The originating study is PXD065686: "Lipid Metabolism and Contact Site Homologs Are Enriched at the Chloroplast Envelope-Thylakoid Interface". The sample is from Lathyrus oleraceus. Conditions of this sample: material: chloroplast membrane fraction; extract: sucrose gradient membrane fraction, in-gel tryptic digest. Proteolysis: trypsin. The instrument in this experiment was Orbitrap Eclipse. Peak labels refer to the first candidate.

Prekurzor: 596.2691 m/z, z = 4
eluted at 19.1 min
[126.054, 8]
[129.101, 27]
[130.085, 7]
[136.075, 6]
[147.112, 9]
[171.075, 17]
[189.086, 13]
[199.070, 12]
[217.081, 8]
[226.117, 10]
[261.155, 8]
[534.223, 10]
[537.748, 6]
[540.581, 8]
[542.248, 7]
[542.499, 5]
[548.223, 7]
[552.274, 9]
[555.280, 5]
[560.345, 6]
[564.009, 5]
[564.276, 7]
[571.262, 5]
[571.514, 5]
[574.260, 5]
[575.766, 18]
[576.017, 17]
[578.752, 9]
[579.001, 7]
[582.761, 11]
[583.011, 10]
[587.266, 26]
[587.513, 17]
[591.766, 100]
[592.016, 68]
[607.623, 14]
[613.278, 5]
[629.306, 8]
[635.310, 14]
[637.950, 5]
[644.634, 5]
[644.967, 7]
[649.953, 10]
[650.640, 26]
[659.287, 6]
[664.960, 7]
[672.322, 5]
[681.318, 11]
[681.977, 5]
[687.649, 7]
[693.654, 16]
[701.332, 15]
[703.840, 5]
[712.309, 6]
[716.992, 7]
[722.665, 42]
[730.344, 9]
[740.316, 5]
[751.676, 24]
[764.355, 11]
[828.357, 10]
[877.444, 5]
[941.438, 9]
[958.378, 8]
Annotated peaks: y1 at 147.112; y2 at 261.155; y4 at 552.274; y5 at 681.318; y6 at 828.357; y7 at 941.438; y10++ at 635.310; y11++ at 703.840; y14+++ at 607.623; y15+++ at 650.640; y16+++ at 693.654; y17+++ at 722.665; y17++++ at 542.248; y18+++ at 751.676; y18++++ at 564.009; b2 at 217.081; y1-H2O at 129.101; y1-NH3 at 130.085; y6-CH4SO at 764.355; y7-CH4SO at 877.444; b2-H2O at 199.070; b8-H2O at 958.378; b9-H2O++ at 548.223; b12-H2O++ at 712.309; a2 at 189.086; p-H2O++++ at 591.766; p-NH3++++ at 592.016; immonium Y at 136.075; y17++++ M+1 at 542.499
Peptide: ESSEEEREHAEKLM[Oxidation]EYQNK, 0.99
PTMs: oxidation on M14 | Formula: C97H152N28O40S | Calculated monoisotopic mass: 2381.0441 Da | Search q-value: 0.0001 | Precursor neutral mass: 2381.047 Da